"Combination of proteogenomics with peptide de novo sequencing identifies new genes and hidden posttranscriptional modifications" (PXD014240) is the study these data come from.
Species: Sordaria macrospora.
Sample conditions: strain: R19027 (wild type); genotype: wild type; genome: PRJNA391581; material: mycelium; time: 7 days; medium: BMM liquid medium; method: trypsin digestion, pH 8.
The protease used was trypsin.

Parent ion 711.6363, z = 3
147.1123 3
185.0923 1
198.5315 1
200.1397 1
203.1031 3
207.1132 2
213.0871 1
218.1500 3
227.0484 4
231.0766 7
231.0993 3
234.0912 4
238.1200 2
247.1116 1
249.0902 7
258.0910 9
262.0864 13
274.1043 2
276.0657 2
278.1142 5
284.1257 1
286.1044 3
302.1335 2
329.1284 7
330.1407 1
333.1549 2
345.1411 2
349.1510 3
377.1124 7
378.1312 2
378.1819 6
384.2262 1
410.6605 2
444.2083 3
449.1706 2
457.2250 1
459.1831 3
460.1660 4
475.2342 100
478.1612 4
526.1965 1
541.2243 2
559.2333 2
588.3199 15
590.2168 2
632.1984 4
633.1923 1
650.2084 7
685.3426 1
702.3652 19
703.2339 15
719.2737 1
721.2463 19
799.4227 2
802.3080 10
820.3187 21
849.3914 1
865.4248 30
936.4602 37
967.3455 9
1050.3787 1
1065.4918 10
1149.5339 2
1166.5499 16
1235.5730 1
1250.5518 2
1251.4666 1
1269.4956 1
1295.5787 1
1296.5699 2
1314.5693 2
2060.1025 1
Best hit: TC[Carbamidomethyl]DTGDAVM[Oxidation]TEAYNLPC[Carbamidomethyl]AK
Confidence: 0.99
Elemental formula: C86H137N23O34S3 | Monoisotopic mass: 2131.8860 Da | Error: +0.5 ppm | Bond coverage: 16 of 18 | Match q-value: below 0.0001 | Order not shown by the fragments: T1-C2, G5-D6
Fragment ions: 147.1123 [y1]; 200.1397 [y2-H2O]; 203.1031 [internal TE-CO]; 213.0871 [internal TE-H2O]; 218.1500 [y2]; 231.0993 [internal TE]; 234.0912 [a2]; 238.1200 [y4++]; 247.1116 [internal VM[Oxidation]]; 249.0902 [internal M[Oxidation]T]; 258.0910 [internal PC[Carbamidomethyl]]; 262.0864 [b2]; 274.1043 [internal DTG]; 276.0657 [internal C[Carbamidomethyl]D]; 278.1142 [internal YN]; 284.1257 [internal TEA-H2O]; 302.1335 [internal TEA]; 329.1284 [internal PC[Carbamidomethyl]A]; 345.1411 [internal TGDA]; 349.1510 [internal AYN]; 377.1124 [b3]; 378.1312 [internal M[Oxidation]TE]; 378.1819 [y3]; 449.1706 [internal M[Oxidation]TEA]; 457.2250 [y4-H2O]; 475.2342 [y4]; 478.1612 [b4]; 588.3199 [y5]; 632.1984 [b6-H2O]; 650.2084 [b6]; 685.3426 [y6-NH3]; 702.3652 [y6]; 703.2339 [b7-H2O]; 721.2463 [b7]; 802.3080 [b8-H2O]; 820.3187 [b8]; 865.4248 [y7]; 936.4602 [y8]; 967.3455 [b9]; 1050.3787 [b10-H2O]; 1065.4918 [y9]; 1149.5339 [y10-NH3]; 1166.5499 [y10]; 1295.5787 [y11-H2O]; 1296.5699 [y11-NH3]